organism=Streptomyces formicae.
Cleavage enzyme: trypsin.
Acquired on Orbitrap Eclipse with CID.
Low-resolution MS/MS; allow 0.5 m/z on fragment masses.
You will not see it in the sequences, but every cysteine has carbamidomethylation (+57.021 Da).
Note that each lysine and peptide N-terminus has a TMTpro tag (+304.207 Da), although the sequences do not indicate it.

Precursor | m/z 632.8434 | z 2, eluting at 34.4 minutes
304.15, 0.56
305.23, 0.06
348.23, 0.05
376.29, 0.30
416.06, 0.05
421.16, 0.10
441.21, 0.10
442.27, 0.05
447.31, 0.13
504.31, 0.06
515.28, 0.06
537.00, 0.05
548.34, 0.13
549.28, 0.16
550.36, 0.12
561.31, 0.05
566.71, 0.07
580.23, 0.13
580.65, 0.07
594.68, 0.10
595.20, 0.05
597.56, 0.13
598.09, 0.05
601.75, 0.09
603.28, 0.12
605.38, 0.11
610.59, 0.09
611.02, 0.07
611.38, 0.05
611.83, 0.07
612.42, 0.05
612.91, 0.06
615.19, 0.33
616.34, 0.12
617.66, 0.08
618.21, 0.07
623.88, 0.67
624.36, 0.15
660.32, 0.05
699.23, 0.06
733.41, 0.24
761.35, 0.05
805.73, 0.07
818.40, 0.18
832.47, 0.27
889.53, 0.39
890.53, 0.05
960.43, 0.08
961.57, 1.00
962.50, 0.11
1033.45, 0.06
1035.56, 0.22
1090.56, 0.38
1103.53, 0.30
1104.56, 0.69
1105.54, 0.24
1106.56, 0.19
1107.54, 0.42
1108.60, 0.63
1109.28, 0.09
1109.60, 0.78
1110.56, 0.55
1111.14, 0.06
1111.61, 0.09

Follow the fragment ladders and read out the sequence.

Precursor neutral mass is 1263.672 Da (m/z 632.8434, charge state 2+).

Reading the y ions from the C-terminus, with water plus a proton (19.018) as the start:
y2 304.15: +285.13 = a mass that would fit E + R, or V + W
y(n) 603.28: +299.13 = a mass that would fit L/I + W
y(n) 660.32: +57.04 = G
y(n) 761.35: +101.03 = T
y(n) 818.40: +57.05 = G
y(n) 889.53: +71.13 = A
Last y ion to MH+: 375.15 = A with the terminal +304.21

In the b series, reading runs from the N-terminus and begins at a proton (1.007):
b1 376.29: +375.28 = A with the terminal +304.21
b2 447.31: +71.02 = A
b3 504.31: +57.00 = G
b4 605.38: +101.07 = T
b(n) 733.41: +128.03 = a mass that would fit Q, or A + G
b(n) 832.47: +99.06 = V
b(n) 961.57: +129.10 = E
b(n) 1090.56: +128.99 = E
Mass difference, last b ion to MH+ minus H2O: 156.11 = R

Joining the ladders at b 733.41 and y 603.28: 71.00 = A

The spectrum is assigned to AAGTGAVEER, calculated mass 1263.674 Da.

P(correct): 99%
Fragment matches: 961.57 b8, 623.88 p-18(2+), 304.15 y2, 889.53 y9, 1090.56 b9, 376.29 b1, 832.47 b7, 733.41 b6, 818.40 y8, 447.31 b2, 603.28 y5, 605.38 b4, 962.50 b8 13C, 504.31 b3, 515.28 y4-17, 761.35 y7, 348.23 a1, 890.53 y9 13C, 660.32 y6